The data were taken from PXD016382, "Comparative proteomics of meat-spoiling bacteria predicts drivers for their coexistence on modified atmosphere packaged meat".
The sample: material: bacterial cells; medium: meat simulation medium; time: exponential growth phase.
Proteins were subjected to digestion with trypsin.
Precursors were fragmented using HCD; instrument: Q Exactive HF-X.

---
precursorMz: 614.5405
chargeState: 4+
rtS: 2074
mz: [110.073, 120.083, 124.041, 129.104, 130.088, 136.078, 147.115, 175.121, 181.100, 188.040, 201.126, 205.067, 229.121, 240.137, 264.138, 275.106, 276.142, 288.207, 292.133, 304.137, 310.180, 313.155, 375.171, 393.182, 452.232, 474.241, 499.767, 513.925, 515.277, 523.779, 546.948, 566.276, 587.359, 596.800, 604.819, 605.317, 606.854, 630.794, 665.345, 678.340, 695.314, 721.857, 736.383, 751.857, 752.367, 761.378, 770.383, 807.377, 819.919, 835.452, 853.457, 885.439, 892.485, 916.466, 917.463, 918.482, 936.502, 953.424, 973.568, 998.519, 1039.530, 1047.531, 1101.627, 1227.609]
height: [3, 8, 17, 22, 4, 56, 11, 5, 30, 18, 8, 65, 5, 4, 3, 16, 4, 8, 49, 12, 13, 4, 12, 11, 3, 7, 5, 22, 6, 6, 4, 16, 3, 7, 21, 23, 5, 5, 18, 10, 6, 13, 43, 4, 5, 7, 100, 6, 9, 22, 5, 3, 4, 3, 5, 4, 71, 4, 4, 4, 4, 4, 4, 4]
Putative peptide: DSDKTTSFAIETNTHPC[Carbamidomethyl]TSSQK
ID confidence: about even
Peak annotations:
* 129.104 = y1-H2O
* 147.115 = y1
* 120.083 = F immonium
* 695.314 = y12²⁺
* 807.377 = y7
* 630.794 = y11²⁺
* 751.857 = y13²⁺
* 130.088 = y1-NH3
* 953.424 = b9
* 110.073 = H immonium
Likely co-fragmented peptide: GM[Oxidation]VPSGASTGEHEAVELR (3+, m/z 614.97): y1 175.121, b2 205.067, y2 288.207, b3 304.137, y5 587.359, y7 853.457, y9 1039.530, y11 1227.609